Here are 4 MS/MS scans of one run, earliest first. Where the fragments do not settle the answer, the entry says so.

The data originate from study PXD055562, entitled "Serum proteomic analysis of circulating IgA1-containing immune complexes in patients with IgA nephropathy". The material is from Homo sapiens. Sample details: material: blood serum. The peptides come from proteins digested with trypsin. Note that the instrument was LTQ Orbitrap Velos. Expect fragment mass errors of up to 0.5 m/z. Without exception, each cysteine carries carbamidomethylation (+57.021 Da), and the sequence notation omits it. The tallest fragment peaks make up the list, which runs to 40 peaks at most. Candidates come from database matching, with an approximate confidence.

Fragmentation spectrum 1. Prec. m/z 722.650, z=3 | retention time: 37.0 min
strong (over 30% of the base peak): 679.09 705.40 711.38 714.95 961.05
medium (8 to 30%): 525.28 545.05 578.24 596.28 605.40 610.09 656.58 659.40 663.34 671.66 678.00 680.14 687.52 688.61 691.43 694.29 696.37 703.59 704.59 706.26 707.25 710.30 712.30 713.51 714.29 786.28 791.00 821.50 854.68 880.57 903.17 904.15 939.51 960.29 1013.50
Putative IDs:
1. TQFNNN[Deamidated]EYSQDLDAYNTK (25%)
2. TQFNNNEYSQ[Deamidated]DLDAYNTK (20%)
3. TQFN[Deamidated]NNEYSQDLDAYNTK (15%)
4. TQFNN[Deamidated]NEYSQDLDAYNTK (15%)
Precursor neutral mass: 2164.928 Da
Ions assigned for the first candidate: y6 = 711.38 | y12-H2O++ = 714.95 | y4 = 525.28 | y8 = 939.51 | y6 isotope = 712.30 | b14++ = 821.50 | b15++ = 903.17 | b5 or b10-H2O++ = 605.40 | y11++ = 659.40 | y5 = 596.28

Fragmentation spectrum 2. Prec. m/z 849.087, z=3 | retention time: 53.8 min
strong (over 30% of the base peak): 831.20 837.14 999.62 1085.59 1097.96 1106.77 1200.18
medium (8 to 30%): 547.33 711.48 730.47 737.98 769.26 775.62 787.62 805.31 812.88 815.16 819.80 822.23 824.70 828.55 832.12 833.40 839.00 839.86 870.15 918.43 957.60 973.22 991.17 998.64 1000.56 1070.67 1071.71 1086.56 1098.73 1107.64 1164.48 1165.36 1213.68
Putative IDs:
1. GMTRPLSTLISSSQSCQYTLDAK selected as M+1 (35%)
Precursor neutral mass: 2544.239 Da (M+1 peak)
Ions assigned: y9 = 1085.59 | b20++ = 1106.77 | b18++ = 999.62 | y9 isotope = 1086.56 | b21++ = 1164.48 | b10 = 1070.67 | b9 = 957.60 | y5 = 547.33 | y8 = 998.64 | b17++ = 918.43 | b14++ = 730.47 | y10 = 1213.68 | y13++ = 737.98

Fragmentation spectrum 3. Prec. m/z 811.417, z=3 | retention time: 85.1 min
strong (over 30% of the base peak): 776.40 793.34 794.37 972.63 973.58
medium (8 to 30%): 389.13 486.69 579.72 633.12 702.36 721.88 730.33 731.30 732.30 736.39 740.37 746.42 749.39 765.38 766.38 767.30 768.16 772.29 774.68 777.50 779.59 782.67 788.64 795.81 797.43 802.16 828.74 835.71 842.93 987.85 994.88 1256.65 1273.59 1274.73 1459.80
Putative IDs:
1. TIDQMLNSELQWPVPDIYLR selected as M+1 (85%)
Backbone bonds with an ion: 6 of 19; Precursor neutral mass: 2431.229 Da (M+1 peak)
Ions assigned: y8 = 972.63 | y8 isotope = 973.58 | y6 = 776.40 | y12++ = 765.38 | b14++ = 828.74 | b11 = 1273.59 | b12 = 1459.80 | b12++ = 730.33 | b11 isotope = 1274.73 | y16++ = 987.85 | b6 = 702.36 | y6 isotope = 777.50

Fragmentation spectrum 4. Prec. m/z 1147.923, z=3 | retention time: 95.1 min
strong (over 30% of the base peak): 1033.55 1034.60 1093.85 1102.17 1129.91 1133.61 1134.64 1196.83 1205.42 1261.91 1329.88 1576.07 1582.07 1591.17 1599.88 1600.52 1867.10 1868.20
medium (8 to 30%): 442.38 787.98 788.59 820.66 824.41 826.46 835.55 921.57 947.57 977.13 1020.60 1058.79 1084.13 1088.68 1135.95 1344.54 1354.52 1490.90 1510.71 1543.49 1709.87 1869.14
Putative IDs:
1. YSQPEDSLIPFFEITVPESQ[Deamidated]LTVSQFTLPK (50%)
Precursor neutral mass: 3440.747 Da
Ions assigned: y21++ = 1205.42 | b28-H2O++ = 1591.17 | b28++ = 1599.88 | y14 = 1576.07 | b9 = 1033.55 | y22++ = 1261.91 | y10 = 1133.61 | b16 = 1867.10 | y7 = 820.66 | y9 = 1020.60 | y14++ = 788.59 | b27++ = 1543.49